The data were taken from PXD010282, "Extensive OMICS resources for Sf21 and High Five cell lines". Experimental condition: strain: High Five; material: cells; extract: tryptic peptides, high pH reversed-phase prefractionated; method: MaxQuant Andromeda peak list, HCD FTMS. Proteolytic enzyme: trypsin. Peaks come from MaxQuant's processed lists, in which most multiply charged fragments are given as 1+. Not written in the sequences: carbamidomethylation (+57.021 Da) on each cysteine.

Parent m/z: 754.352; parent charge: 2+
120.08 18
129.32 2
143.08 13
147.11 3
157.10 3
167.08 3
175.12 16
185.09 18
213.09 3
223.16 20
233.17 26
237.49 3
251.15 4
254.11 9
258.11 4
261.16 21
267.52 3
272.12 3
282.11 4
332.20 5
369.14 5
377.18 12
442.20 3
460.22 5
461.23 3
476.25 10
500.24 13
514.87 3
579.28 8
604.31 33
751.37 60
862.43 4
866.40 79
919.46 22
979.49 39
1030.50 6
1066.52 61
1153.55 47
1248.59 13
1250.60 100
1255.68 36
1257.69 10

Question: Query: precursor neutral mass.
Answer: 1506.689 Da, which is the difference m/z − 1.00728 multiplied by 2.

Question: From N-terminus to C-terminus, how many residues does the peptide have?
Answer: 15 amino acid residues.

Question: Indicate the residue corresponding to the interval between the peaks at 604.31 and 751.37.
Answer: The match is phenylalanine (F): gap 147.06, residue mass 147.07.

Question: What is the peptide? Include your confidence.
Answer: AADPSSLDFGAVSDR
Confidence in the match: secure

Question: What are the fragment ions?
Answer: 175.12 y1, 377.18 y3, 476.25 y4, 604.31 y6, 751.37 y7, 866.40 y8, 979.49 y9, 1066.52 y10, 1153.55 y11, 1250.60 y12, 143.08 b2, 258.11 b3, 442.20 b5, 157.10 internal PS-CO, 167.08 internal PS-H2O, 185.09 internal PS, 213.09 internal DP, 500.24 internal PSSLD, 120.08 immonium F

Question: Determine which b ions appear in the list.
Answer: b2, b3 and b5.